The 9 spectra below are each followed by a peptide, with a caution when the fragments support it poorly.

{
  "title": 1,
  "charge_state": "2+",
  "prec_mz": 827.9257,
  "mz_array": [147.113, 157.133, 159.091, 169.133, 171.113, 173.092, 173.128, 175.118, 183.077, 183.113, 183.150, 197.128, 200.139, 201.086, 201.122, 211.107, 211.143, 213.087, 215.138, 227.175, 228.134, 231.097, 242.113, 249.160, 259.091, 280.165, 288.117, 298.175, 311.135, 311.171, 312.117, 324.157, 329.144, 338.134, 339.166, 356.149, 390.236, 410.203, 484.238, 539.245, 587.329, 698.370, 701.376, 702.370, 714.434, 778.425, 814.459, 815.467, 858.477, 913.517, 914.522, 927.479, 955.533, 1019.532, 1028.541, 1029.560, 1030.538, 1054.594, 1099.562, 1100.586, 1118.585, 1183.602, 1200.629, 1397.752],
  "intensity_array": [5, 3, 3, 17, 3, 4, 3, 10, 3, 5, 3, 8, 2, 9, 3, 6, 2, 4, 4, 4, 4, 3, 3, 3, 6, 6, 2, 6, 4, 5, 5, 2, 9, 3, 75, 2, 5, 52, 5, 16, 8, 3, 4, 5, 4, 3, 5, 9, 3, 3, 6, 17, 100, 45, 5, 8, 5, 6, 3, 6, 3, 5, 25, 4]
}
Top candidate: EEPVTADVINPMALR
Confidence: strong
Modifications: none | Elemental formula: C71H119N19O24S | Calculated monoisotopic mass: 1653.8396 Da | Mass error: -1.7 ppm | Protein: U4/U6.U5 tri-snRNP-associated protein 1 (SART1, O43290) | Position in protein: 148-162 | Species: Homo sapiens | Order not shown by the fragments: T5-A6, P11-L14
Peak identities: 175.118 (y1), 231.097 (a2), 259.091 (b2), 338.134 (b3-H2O), 356.149 (b3), 587.329 (y5), 701.376 (y6), 814.459 (y7), 913.517 (y8), 1028.541 (y9), 1183.602 (y11-NH3), 1200.629 (y11)

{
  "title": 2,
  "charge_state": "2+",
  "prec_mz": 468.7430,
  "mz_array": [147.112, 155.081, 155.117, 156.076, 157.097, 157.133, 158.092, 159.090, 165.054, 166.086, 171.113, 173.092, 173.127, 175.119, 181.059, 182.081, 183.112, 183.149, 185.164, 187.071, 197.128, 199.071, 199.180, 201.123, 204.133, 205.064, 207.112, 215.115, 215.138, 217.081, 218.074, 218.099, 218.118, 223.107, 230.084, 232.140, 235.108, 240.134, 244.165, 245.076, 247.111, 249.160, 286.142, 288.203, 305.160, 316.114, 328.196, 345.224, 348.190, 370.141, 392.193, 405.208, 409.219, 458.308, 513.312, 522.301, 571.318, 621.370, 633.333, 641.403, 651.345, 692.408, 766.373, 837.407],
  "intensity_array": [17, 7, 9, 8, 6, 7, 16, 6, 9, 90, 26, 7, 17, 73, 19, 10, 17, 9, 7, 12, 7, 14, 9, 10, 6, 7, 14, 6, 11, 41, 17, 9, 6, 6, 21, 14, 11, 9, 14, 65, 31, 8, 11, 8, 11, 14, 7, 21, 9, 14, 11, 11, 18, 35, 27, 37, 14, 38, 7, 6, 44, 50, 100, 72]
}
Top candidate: VADEISFR
Confidence: very strong
Modifications: none | Elemental formula: C41H65N11O14 | Calculated monoisotopic mass: 935.4712 Da | Mass error: +0.2 ppm | Protein: Phosphorylated adapter RNA export protein (PHAX, Q9H814) | Position in protein: 230-237 | Species: Homo sapiens | Order not shown by the fragments: S6-F7
Peak identities: 158.092 (y1-NH3), 171.113 (b2), 175.119 (y1), 286.142 (b3), 305.160 (y2-NH3), 316.114 (int. ADE), 348.190 (int. ISF), 392.193 (y3-NH3), 409.219 (y3), 522.301 (y4), 633.333 (y5-H2O), 651.345 (y5), 766.373 (y6), 837.407 (y7)

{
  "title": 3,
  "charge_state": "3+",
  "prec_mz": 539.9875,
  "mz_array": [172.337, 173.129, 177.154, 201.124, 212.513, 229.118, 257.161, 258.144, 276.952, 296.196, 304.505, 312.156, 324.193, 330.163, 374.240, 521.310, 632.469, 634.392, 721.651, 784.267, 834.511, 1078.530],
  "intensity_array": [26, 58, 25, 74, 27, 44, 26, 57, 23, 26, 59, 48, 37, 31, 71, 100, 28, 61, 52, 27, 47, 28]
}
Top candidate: EVIESLLSLLFVQK
Confidence: strong
Modifications: none | Elemental formula: C76H128N16O22 | Calculated monoisotopic mass: 1616.9389 Da | Mass error: +1.1 ppm | Protein: E3 ubiquitin-protein ligase RNF213 (RNF213, Q63HN8) | Position in protein: 4087-4100 | Species: Homo sapiens | Order not shown by the fragments: E1-V2, I3-L7, S8-L9, V12-K14
Peak identities: 201.124 (a2), 229.118 (b2), 257.161 (y2-H2O), 258.144 (y2-NH3), 324.193 (b3-H2O), 374.240 (y3), 521.310 (y4), 634.392 (y5), 834.511 (y7)

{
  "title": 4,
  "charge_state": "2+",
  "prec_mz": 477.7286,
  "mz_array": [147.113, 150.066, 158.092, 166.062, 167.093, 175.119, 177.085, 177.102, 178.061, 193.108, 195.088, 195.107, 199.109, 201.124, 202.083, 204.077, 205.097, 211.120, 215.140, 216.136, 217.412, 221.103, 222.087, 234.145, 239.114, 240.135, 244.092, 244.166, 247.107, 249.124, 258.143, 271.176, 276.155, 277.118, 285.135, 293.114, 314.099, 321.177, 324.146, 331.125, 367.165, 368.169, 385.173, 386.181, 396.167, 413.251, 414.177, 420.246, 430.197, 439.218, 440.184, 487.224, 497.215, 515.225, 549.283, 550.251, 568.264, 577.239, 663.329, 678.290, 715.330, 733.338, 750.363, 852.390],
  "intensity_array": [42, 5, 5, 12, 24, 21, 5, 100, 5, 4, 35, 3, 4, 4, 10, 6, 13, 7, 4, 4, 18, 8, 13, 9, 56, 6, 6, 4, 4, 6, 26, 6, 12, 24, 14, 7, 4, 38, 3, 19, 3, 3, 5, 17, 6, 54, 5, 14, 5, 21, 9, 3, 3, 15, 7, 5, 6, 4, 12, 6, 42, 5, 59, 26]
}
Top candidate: GFSNEVSSK
Confidence: very strong
Modifications: none | Elemental formula: C40H63N11O16 | Calculated monoisotopic mass: 953.4454 Da | Mass error: -2.9 ppm | Protein: Nuclear speckle splicing regulatory protein 1 (NSRP1, Q9H0G5) | Position in protein: 216-224 | Species: Homo sapiens | Order not shown by the fragments: G1-F2
Peak identities: 147.113 (y1), 177.102 (a2), 205.097 (b2), 216.136 (y2-H2O), 234.145 (y2), 321.177 (y3), 331.125 (int. SNE), 420.246 (y4), 430.197 (int. SNEV), 549.283 (y5), 663.329 (y6), 733.338 (y7-NH3), 750.363 (y7)

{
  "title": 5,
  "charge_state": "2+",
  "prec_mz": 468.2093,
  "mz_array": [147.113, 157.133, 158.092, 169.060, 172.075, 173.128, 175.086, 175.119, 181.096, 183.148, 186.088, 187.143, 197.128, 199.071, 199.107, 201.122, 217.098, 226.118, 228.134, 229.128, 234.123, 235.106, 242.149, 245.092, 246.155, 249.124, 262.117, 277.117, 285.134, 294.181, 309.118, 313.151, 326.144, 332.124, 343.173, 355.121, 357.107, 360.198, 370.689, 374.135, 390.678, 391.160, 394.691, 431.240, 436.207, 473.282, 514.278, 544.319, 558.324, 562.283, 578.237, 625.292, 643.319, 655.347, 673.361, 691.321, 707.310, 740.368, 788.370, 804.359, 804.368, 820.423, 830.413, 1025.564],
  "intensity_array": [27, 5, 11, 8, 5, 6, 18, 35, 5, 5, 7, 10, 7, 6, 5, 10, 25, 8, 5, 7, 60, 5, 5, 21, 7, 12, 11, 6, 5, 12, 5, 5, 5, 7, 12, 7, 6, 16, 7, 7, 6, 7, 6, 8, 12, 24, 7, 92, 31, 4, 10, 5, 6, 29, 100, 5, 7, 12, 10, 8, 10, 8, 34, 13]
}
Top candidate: M(+15.99)PEMHFK
Confidence: strong
Modifications: oxidation on M1 | Elemental formula: C41H62N10O11S2 | Calculated monoisotopic mass: 934.4041 Da | Mass error: -0.1 ppm | Protein: Neuroblast differentiation-associated protein AHNAK (AHNAK, Q09666) | Species: Homo sapiens | Order not shown by the fragments: none
Peak identities: 147.113 (y1), 181.096 (b2-CH4SO), 217.098 (a2), 245.092 (b2), 294.181 (y2), 374.135 (b3), 394.691 (y6²⁺), 431.240 (y3), 436.207 (p-CH4SO²⁺), 562.283 (y4), 578.237 (b5-CH4SO), 691.321 (y5), 788.370 (y6)

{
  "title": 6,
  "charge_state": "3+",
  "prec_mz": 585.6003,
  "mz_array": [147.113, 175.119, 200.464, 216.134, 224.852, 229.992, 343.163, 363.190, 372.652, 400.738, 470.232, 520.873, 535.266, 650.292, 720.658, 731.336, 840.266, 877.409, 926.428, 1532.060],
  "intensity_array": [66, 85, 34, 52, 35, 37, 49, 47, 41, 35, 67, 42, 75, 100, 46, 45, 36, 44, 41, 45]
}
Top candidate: SKGESNQM(+15.99)NLDTASEK
Confidence: strong
Modifications: oxidation on M8 | Elemental formula: C68H115N21O31S | Calculated monoisotopic mass: 1753.7789 Da | Mass error: +0.1 ppm | Protein: E3 ubiquitin-protein ligase RING2 (RNF2, Q99496) | Position in protein: 274-289 | Species: Homo sapiens | Order not shown by the fragments: S1-K2, G3-Q7, N9-L10, T12-A13, S14-E15
Peak identities: 147.113 (y1), 216.134 (b2), 343.163 (int. NLD), 363.190 (y3), 535.266 (y5), 650.292 (y6), 731.336 (b7), 877.409 (y8)

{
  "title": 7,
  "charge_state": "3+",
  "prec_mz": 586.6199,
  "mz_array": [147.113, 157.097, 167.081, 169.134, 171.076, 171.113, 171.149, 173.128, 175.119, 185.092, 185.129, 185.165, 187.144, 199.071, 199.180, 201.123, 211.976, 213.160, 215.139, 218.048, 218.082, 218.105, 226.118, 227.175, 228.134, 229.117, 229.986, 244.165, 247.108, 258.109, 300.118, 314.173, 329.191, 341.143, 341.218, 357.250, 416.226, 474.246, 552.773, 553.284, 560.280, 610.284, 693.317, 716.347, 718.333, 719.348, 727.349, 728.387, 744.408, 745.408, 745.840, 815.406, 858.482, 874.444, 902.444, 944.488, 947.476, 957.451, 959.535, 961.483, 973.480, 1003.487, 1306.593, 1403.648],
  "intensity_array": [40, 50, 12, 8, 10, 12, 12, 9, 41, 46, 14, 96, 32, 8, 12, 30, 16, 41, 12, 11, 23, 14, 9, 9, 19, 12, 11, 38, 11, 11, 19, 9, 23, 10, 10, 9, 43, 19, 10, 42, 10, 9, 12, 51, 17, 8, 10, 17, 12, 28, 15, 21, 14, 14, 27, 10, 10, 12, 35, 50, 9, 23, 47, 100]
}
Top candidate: GLPSPSDTTSVYHSPGR
Confidence: very strong
Modifications: none | Elemental formula: C75H116N22O27 | Calculated monoisotopic mass: 1756.8380 Da | Mass error: -0.1 ppm | Protein: Sterol regulatory element-binding protein 1 (SREBF1, P36956) | Position in protein: 511-527 | Species: Homo sapiens | Order not shown by the fragments: G1-L2, P15-G16
Peak identities: 171.113 (b2), 175.119 (y1), 300.118 (int. PSD), 329.191 (y3), 416.226 (y4), 552.773 (y10²⁺), 553.284 (y5), 610.284 (y11²⁺), 693.317 (y13-H2O²⁺), 716.347 (y6), 745.840 (y14²⁺), 815.406 (y7), 902.444 (y8), 1003.487 (y9), 1306.593 (y12), 1403.648 (y13)

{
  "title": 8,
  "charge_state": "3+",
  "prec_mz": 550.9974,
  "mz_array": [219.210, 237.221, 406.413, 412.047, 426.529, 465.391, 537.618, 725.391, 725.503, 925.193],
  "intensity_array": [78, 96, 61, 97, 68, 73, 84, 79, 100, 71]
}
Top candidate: SELEKEPLRVIPLK
Confidence: weak
Peak identities: 725.503 (y6)

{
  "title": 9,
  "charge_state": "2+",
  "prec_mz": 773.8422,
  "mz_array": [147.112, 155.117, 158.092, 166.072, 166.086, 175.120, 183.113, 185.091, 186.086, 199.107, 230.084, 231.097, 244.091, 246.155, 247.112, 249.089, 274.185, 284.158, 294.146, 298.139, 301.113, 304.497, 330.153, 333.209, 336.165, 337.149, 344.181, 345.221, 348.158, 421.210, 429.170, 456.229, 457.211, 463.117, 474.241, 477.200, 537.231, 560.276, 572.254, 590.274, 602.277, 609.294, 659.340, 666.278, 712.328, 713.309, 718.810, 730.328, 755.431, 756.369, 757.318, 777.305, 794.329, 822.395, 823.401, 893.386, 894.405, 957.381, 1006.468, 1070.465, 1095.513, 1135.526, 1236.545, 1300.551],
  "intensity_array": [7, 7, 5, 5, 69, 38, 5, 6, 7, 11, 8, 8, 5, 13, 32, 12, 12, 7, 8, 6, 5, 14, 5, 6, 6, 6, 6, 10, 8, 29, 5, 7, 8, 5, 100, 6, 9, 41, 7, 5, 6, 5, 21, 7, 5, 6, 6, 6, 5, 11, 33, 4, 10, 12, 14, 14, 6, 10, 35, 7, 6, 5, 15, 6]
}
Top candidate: VM(+15.99)TELYQENEM(+15.99)K
Confidence: very strong
Modifications: oxidation on M2 and oxidation on M11 | Elemental formula: C64H103N15O25S2 | Calculated monoisotopic mass: 1545.6691 Da | Mass error: +0.5 ppm | Order not shown by the fragments: V1-M2, N9-E10
Peak identities: 147.112 (y1), 183.113 (b2-CH4SO), 247.112 (b2), 284.158 (b3-CH4SO), 294.146 (y2), 330.153 (b3-H2O), 348.158 (b3), 477.200 (b4), 537.231 (y4), 590.274 (b5), 602.277 (y5-CH4SO), 666.278 (y5), 730.328 (y6-CH4SO), 777.305 (y6-NH3), 794.329 (y6), 957.381 (y7), 1070.465 (y8), 1135.526 (y9-CH4SO), 1300.551 (y10)

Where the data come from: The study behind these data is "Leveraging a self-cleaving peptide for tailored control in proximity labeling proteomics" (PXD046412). The material is from Homo sapiens. Proteins were proteolysed with trypsin. Spectra from Q Exactive HF. These are deconvoluted peaks, so an ion of higher charge, the precursor included, can appear at its 1+ m/z.